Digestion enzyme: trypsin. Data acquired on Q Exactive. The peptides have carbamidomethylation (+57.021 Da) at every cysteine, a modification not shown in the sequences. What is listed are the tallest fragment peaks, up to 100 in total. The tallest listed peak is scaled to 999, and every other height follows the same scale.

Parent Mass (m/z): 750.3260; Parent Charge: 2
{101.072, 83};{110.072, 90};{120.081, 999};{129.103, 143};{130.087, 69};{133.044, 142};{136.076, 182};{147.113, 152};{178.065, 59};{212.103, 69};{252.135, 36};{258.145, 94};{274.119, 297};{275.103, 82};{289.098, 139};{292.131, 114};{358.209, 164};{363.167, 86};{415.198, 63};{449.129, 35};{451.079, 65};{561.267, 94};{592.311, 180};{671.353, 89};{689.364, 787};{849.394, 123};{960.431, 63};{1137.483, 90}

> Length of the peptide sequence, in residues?
Residue count: 13.

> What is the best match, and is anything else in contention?
#1 GSFACQCPPGYQK | 99%

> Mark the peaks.
147.113 y1 | 592.311 y5 | 689.364 y6 | 849.394 y7 | 1137.483 y9 | 292.131 b3 | 363.167 b4 | 129.103 y1-H2O | 130.087 y1-NH3 | 258.145 y2-NH3 | 960.431 y8-NH3 | 274.119 b3-H2O | 252.135 PPG internal | 289.098 CQ internal | 415.198 PPGY internal | 449.129 CQC internal | 101.072 imm(Q) | 120.081 imm(F) | 133.044 imm(C(cam)) | 136.076 imm(Y)

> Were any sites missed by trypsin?
Missed cleavages: none.

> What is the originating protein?
EGF-containing fibulin-like extracellular matrix protein 1 (EFEMP1, F6PVG3), residues 316 to 328.